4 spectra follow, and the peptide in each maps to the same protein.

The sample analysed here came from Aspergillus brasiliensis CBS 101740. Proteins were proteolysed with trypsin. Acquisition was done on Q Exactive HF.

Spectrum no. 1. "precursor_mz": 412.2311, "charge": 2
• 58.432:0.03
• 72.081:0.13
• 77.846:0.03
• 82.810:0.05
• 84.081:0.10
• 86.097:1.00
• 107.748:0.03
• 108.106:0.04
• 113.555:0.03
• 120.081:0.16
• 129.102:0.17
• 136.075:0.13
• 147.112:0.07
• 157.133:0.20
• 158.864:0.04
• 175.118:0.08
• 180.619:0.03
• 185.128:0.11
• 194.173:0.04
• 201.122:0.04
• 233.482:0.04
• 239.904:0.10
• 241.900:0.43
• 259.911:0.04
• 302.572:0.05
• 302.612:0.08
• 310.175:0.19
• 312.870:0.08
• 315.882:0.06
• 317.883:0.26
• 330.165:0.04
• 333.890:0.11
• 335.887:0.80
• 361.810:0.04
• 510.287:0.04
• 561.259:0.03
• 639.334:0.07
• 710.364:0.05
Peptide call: LAESIYK
P(correct): 0.98
Annotation:
• 58.432:0.03 (?)
• 72.081:0.13 (?)
• 77.846:0.03 (?)
• 82.810:0.05 (?)
• 84.081:0.10 (imm K-NH3)
• 86.097:1.00 (imm L/I)
• 107.748:0.03 (?)
• 108.106:0.04 (?)
• 113.555:0.03 (?)
• 120.081:0.16 (?)
• 129.102:0.17 (y1-H2O)
• 136.075:0.13 (imm Y)
• 147.112:0.07 (y1)
• 157.133:0.20 (a2)
• 158.864:0.04 (?)
• 175.118:0.08 (?)
• 180.619:0.03 (?)
• 185.128:0.11 (b2)
• 194.173:0.04 (?)
• 201.122:0.04 (?)
• 233.482:0.04 (?)
• 239.904:0.10 (?)
• 241.900:0.43 (?)
• 259.911:0.04 (?)
• 302.572:0.05 (?)
• 302.612:0.08 (?)
• 310.175:0.19 (y2)
• 312.870:0.08 (?)
• 315.882:0.06 (?)
• 317.883:0.26 (?)
• 330.165:0.04 (internal-ESI)
• 333.890:0.11 (?)
• 335.887:0.80 (?)
• 361.810:0.04 (?)
• 510.287:0.04 (y4)
• 561.259:0.03 (?)
• 639.334:0.07 (y5)
• 710.364:0.05 (y6)

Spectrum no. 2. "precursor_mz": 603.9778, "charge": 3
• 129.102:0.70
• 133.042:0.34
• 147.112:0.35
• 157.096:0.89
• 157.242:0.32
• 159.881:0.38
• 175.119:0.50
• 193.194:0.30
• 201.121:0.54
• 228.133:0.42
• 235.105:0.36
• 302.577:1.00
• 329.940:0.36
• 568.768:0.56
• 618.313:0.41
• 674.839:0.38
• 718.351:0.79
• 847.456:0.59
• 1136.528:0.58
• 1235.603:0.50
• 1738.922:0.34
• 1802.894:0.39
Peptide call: VGAFSLVC[+57.0215]ESAEEKKR
P(correct): 0.99
Annotation:
• 129.102:0.70 (a2)
• 133.042:0.34 (imm C(cam))
• 147.112:0.35 (?)
• 157.096:0.89 (b2)
• 157.242:0.32 (?)
• 159.881:0.38 (?)
• 175.119:0.50 (y1)
• 193.194:0.30 (?)
• 201.121:0.54 (internal-SL)
• 228.133:0.42 (b3)
• 235.105:0.36 (internal-FS)
• 302.577:1.00 (?)
• 329.940:0.36 (?)
• 568.768:0.56 (y9²⁺)
• 618.313:0.41 (y10²⁺)
• 674.839:0.38 (y11²⁺)
• 718.351:0.79 (y12²⁺)
• 847.456:0.59 (y7)
• 1136.528:0.58 (y9)
• 1235.603:0.50 (y10)
• 1738.922:0.34 (?)
• 1802.894:0.39 (?)

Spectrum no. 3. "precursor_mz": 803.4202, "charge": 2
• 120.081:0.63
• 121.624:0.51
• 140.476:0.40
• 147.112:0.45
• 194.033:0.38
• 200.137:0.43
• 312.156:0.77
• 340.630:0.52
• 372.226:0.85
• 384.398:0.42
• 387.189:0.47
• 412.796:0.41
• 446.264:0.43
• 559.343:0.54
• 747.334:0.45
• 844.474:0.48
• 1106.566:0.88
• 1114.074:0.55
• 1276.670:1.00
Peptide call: DTIGLDFDGLLADIK
P(correct): 0.99
Annotation:
• 120.081:0.63 (imm F)
• 121.624:0.51 (?)
• 140.476:0.40 (?)
• 147.112:0.45 (y1)
• 194.033:0.38 (?)
• 200.137:0.43 (?)
• 312.156:0.77 (b3-H2O)
• 340.630:0.52 (?)
• 372.226:0.85 (?)
• 384.398:0.42 (?)
• 387.189:0.47 (b4)
• 412.796:0.41 (?)
• 446.264:0.43 (y4)
• 559.343:0.54 (y5)
• 747.334:0.45 (?)
• 844.474:0.48 (y8)
• 1106.566:0.88 (y10)
• 1114.074:0.55 (?)
• 1276.670:1.00 (y12)

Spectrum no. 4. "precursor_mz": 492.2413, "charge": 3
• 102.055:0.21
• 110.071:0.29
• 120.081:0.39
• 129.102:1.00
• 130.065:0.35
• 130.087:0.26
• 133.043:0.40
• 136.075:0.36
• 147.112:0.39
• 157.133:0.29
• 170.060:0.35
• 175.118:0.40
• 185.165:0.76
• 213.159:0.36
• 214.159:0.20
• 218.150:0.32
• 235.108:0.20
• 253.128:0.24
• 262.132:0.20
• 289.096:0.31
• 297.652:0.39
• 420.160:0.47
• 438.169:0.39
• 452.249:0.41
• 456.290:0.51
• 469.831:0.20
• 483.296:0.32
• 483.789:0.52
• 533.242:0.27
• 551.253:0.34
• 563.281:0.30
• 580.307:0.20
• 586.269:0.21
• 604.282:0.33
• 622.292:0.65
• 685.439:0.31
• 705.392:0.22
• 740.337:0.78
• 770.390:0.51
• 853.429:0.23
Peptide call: EGHNIALC[+57.0215]QSFAK
P(correct): 0.99
Annotation:
• 102.055:0.21 (a1)
• 110.071:0.29 (imm H)
• 120.081:0.39 (imm F)
• 129.102:1.00 (y1-H2O)
• 130.065:0.35 (?)
• 130.087:0.26 (y1-NH3)
• 133.043:0.40 (imm C(cam))
• 136.075:0.36 (?)
• 147.112:0.39 (y1)
• 157.133:0.29 (?)
• 170.060:0.35 (?)
• 175.118:0.40 (?)
• 185.165:0.76 (?)
• 213.159:0.36 (?)
• 214.159:0.20 (?)
• 218.150:0.32 (y2)
• 235.108:0.20 (internal-SF)
• 253.128:0.24 (?)
• 262.132:0.20 (?)
• 289.096:0.31 (internal-C[+57.0215]Q)
• 297.652:0.39 (?)
• 420.160:0.47 (b4-H2O)
• 438.169:0.39 (b4)
• 452.249:0.41 (y4)
• 456.290:0.51 (?)
• 469.831:0.20 (?)
• 483.296:0.32 (?)
• 483.789:0.52 (?)
• 533.242:0.27 (b5-H2O)
• 551.253:0.34 (b5)
• 563.281:0.30 (y5-NH3)
• 580.307:0.20 (y5)
• 586.269:0.21 (?)
• 604.282:0.33 (b6-H2O)
• 622.292:0.65 (b6)
• 685.439:0.31 (?)
• 705.392:0.22 (?)
• 740.337:0.78 (y6)
• 770.390:0.51 (?)
• 853.429:0.23 (y7)

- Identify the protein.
  Aspartate aminotransferase (ASPBRDRAFT_75586, A0A1L9UGV4).

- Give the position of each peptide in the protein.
  DTIGLDFDGLLADIK (184-198), EGHNIALCQSFAK (266-278), VGAFSLVCESAEEKKR (287-302), LAESIYK (420-426).

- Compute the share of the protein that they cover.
  51/429 residues (12%).